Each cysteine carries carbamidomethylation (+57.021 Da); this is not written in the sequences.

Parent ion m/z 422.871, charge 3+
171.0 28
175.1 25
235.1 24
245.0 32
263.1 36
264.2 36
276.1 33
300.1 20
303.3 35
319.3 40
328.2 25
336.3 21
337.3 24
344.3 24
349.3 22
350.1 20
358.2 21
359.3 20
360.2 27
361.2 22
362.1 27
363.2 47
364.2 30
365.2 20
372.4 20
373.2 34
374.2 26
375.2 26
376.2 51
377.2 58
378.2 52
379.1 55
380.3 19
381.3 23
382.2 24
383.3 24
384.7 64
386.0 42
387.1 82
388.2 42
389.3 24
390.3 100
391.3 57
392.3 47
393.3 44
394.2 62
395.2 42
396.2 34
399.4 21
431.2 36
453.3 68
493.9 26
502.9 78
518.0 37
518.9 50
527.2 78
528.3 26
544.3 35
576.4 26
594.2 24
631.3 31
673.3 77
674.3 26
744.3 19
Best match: (fo)-PHVSYQHNTR
How sure: 0.80
Also possible: none
Assignments: 175.1 is y1+, 235.1 is a2+, 263.1 is b2+, 276.1 is y2+, 328.2 is y5++, 362.1 is b3+, 381.3 is y9+++, 390.3 is y3+, 453.3 is y7++, 502.9 is y8++, 527.2 is y4+, 528.3 is y4+ 13C

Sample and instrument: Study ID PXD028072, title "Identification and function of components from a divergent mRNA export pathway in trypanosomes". The sample material stems from Trypanosoma cruzi Dm28c. Conditions of this sample: strain: Dm28c; genotype: wild type. The protein sample was treated with trypsin for digestion. Which instrument? LTQ Orbitrap XL ETD. The fragment scans are low resolution (about ±0.5 m/z).